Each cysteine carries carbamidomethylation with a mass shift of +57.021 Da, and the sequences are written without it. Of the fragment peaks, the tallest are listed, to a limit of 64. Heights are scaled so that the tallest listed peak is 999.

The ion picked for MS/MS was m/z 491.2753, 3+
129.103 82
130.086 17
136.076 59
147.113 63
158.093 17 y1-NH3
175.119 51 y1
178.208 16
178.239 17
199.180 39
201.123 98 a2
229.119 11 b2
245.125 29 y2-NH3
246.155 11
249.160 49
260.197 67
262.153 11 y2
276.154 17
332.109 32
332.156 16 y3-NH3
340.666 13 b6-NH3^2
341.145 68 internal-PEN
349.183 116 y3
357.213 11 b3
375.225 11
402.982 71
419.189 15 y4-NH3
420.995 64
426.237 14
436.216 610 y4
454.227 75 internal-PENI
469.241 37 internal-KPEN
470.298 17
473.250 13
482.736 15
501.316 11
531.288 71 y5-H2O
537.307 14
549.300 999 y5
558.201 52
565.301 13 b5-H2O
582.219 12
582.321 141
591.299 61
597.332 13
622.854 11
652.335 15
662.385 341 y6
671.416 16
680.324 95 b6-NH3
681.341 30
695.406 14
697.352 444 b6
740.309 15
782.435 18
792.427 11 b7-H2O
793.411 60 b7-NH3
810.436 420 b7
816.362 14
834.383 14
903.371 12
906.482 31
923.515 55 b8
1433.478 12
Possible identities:
1) DLKPENILLSSSR: near certain
Modified residues: none | Formula: C63H110N18O22 | Precursor error: -0.1 ppm | Share of listed intensity explained: 76% | Bond coverage: 9 of 12 | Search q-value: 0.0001 | Protein match: non-specific serine/threonine protein kinase (LOC113505113, A0A7E5WRM7) | Residues: 421-433 | Organism: Trichoplusia ni | Observed mass: 1470.804 Da | Stretches of unproven order: D1-L2, P4-N6

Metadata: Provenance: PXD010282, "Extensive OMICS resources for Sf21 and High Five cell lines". Species listed for the study: Spodoptera frugiperda and Trichoplusia ni. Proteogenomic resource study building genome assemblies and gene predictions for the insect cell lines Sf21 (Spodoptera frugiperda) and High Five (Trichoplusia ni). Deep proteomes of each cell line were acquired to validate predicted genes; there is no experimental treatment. Sample details: strain: High Five; material: cells; extract: tryptic peptides, high pH reversed-phase prefractionated; method: MaxQuant Andromeda peak list, HCD FTMS. The protease here was trypsin. Charge deconvolution was applied to those fragments whose charge was readable.